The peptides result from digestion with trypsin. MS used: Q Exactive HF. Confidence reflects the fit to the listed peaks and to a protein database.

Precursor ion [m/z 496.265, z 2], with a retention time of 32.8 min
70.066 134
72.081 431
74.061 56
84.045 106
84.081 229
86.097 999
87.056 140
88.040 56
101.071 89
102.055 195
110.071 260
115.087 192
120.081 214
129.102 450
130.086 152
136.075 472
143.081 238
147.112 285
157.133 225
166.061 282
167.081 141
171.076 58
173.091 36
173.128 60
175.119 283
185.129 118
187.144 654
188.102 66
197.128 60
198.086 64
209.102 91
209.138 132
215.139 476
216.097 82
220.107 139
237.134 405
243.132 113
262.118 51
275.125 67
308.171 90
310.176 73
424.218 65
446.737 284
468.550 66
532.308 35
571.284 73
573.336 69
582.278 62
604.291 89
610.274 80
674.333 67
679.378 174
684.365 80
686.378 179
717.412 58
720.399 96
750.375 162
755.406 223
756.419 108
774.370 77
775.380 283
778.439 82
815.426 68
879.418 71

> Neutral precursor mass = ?
The value is 990.515 Da, the product of (m/z − 1.00728) and 2.

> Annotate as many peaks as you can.
m/z 147.112: y1 +K
m/z 573.336: y5
m/z 720.399: y6 +F
m/z 143.081: b2 +AA
m/z 129.102: y1-H2O
m/z 130.086: y1-NH3
m/z 115.087: a2
m/z 84.045: immonium E-H2O
m/z 84.081: immonium K-NH3
m/z 86.097: immonium L/I
m/z 87.056: immonium N
m/z 101.071: immonium Q
m/z 102.055: immonium E
m/z 120.081: immonium F

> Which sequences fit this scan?
AAEFANQLK
How sure: 0.99
Not ruled out: none in contention
Likely interfering peptide: VHAIFNYK (2+, m/z 496.27): b2 237.134, b3 308.171, y2 310.176, y3 424.218, y4 571.284, y6 755.406